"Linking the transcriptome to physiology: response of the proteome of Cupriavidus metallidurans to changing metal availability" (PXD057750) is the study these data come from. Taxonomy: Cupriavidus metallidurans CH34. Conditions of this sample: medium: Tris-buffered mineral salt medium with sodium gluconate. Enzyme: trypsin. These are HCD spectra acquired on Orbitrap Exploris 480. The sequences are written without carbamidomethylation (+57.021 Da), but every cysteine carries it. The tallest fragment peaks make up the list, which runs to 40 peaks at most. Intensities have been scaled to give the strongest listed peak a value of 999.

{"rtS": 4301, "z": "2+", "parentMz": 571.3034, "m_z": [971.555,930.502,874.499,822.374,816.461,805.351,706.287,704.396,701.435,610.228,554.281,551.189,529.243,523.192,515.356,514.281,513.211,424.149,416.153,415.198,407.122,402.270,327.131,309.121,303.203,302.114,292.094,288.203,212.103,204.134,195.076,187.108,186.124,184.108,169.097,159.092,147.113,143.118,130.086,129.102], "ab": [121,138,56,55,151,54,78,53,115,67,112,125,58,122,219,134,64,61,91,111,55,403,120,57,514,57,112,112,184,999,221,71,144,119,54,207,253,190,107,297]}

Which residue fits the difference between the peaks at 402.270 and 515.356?
The gap comes to 113.086. The residue that fits is leucine or isoleucine (L/I), residue mass 113.084.

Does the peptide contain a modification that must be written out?
No, none to report.

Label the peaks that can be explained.
y1-H2O 129.102
y1-NH3 130.086
y1 147.113
imm W 159.092
a2 184.108
y2-H2O 186.124
y2-NH3 187.108
b2-NH3 195.076
y2 204.134
b2 212.103
internal DW 302.114
y3 303.203
b3-NH3 309.121
internal PND 327.131
y4 402.270
internal DWI 415.198
internal NDW 416.153
b4-NH3 424.149
internal PNDW 513.211
y9^2+ 514.281
y5 515.356
internal NDWI 529.243
b5-NH3 610.228
y6 701.435
y7 816.461
b7-NH3 822.374
y8 930.502

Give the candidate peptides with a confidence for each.
NPNDWIVVGK
Chance of being right: 0.99

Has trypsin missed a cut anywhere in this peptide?
Zero.

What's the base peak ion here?
You are looking at y2 at m/z 204.134, which corresponds to the last 2 residues (GK), charge 1+.

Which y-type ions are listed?
y1, y2, y3, y4, y5, y6, y7, y8 and y9.